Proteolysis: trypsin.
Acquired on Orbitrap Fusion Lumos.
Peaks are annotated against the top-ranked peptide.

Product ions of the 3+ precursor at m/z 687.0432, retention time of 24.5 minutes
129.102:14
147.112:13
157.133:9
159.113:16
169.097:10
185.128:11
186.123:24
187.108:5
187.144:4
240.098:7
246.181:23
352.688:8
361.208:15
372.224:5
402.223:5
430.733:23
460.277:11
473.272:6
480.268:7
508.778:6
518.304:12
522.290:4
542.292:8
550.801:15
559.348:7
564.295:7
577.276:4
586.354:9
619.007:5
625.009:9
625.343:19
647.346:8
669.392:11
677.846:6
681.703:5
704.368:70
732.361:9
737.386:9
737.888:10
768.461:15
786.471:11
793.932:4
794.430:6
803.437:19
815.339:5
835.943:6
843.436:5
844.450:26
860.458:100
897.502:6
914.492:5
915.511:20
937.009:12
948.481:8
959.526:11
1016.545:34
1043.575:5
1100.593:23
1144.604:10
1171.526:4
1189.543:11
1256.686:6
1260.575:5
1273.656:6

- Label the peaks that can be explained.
  - 147.112: y1
- 518.304: y4
- 647.346: y5
- 704.368: y6
- 352.688: y6++
- 803.437: y7
- 402.223: y7++
- 860.458: y8
- 430.733: y8++
- 959.526: y9
- 480.268: y9++
- 1016.545: y10
- 508.778: y10++
- 1144.604: y11
- 1273.656: y12
- 737.386: y14++
- 793.932: y15++
- 844.450: y16++
- 937.009: y17++
- 625.009: y17+++
- 187.108: b2
- 372.224: b3
- 473.272: b4
- 586.354: b5
- 786.471: b7
- 915.511: b8
- 1043.575: b9
- 522.290: b9++
- 1100.593: b10
- 550.801: b10++
- 1256.686: b12
- 129.102: y1-H2O
- 843.436: y8-NH3
- 564.295: y11-NH3++
- 835.943: y16-NH3++
- 169.097: b2-H2O
- 669.392: b6-H2O
- 768.461: b7-H2O
- 897.502: b8-H2O
- 542.292: b10-NH3++
- 159.113: a2
- 625.343: y17+++ iso1
- 737.888: y14++ iso1
- 794.430: y15++ iso1

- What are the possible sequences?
  SVK[Carbamidomethyl]TITVEQGVGVGETNRK
Assignment confidence: 90%